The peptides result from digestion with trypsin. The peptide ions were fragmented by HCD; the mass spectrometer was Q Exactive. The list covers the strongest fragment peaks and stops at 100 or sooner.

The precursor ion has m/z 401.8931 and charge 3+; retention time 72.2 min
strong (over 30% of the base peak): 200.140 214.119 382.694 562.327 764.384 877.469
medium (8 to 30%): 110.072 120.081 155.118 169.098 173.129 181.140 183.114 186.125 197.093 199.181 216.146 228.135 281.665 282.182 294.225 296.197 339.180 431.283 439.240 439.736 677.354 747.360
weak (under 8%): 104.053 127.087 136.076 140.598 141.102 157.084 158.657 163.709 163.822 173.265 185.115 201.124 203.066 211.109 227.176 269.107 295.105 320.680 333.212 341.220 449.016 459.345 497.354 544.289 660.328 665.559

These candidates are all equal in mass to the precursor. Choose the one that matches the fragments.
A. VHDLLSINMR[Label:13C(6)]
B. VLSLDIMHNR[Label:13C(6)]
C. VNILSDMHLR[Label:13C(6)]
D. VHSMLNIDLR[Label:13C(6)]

The answer is VNILSDMHLR[Label:13C(6)], option C. Matched b and y ion counts: 1 for A, 1 for B, 13 for C and 2 for D.

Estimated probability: 99%
Identified fragments: imm(M) 104.053, imm(H) 110.072, int. LS-CO 173.129, y1 181.140, int. LS-H2O 183.114, a2 186.125, b2-NH3 197.093, int. IL-CO 199.181, int. NI-CO 200.140, int. LS 201.124, int. SD 203.066, b2 214.119, y3++ 216.146, int. IL 227.176, int. NI 228.135, int. MH 269.107, y4++ 281.665, y2 294.225, y5++ 339.180, int. NIL 341.220, y6++ 382.694, y3 431.283, y7++ 439.240, y9-NH3++ 544.289, y4 562.327, y5-NH3 660.328, y5 677.354, y6-NH3 747.360, y6 764.384, y7 877.469